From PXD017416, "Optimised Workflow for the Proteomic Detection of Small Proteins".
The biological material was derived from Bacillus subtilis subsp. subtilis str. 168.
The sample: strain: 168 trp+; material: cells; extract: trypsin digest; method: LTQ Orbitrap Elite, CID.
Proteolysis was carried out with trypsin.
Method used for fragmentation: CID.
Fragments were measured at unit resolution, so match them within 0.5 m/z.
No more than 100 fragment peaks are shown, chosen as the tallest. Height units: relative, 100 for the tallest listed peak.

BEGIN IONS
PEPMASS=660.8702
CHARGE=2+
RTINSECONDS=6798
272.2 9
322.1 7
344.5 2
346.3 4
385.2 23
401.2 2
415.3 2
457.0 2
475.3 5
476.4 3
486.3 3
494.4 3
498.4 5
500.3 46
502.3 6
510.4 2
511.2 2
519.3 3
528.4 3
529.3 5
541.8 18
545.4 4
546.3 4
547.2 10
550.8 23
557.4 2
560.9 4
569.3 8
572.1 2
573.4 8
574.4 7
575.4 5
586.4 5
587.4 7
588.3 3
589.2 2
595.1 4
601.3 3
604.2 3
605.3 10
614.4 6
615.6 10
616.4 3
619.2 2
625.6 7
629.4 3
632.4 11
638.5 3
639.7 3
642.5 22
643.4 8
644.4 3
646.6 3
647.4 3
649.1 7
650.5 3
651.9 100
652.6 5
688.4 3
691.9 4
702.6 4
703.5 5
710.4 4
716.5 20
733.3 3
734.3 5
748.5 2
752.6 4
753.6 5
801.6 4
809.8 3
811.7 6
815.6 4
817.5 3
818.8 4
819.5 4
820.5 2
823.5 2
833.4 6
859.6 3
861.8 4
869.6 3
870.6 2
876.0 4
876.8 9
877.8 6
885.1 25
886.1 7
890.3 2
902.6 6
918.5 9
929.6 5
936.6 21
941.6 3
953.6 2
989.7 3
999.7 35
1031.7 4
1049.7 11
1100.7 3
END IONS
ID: GYTPSVFAILPR
Match confidence: 99%
Elemental formula: C63H97N15O16
Precursor error: +1.6 ppm
Share of listed intensity explained: 53%
Cleavages seen: 10 of 11
Protein's organism: Bacillus subtilis
Assigned peaks: {"y2": 272.2, "b3": 322.1, "y3": 385.2, "b4-18": 401.2, "y4": 498.4, "y9^2": 500.3, "y10-18^2": 541.8, "y10^2": 550.8, "y5": 569.3, "b6-18": 587.4, "b6-18 iso1": 588.3, "b6": 605.3, "y11^2": 632.4, "p-18^2": 651.9, "y6": 716.5, "b7-18": 734.3, "y7": 815.6, "b8": 823.5, "y8": 902.6, "b9-18": 918.5, "b9": 936.6, "y9": 999.7, "b10": 1049.7, "y10": 1100.7}